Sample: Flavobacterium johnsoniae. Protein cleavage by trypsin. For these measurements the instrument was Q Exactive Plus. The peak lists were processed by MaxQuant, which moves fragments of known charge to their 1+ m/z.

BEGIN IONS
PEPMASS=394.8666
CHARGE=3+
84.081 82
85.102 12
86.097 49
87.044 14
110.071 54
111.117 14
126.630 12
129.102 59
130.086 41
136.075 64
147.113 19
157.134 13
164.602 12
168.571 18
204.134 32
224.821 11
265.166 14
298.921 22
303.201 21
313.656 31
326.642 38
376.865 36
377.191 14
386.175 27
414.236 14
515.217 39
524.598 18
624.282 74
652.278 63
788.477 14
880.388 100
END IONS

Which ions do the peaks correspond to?
147.113: y1+, 204.134: y2+, 303.201: y3+, 386.175: b3+, 515.217: b4+, 652.278: b5+, 326.642: b5++, 880.388: b7+, 129.102: y1-H2O+, 130.086: y1-NH3+, 414.236: y4-H2O+, 624.282: a5+, 84.081: immonium K-NH3, 110.071: immonium H

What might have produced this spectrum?
NRDEHVEVGK (high, 99%)

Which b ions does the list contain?
b3, b4, b5 and b7.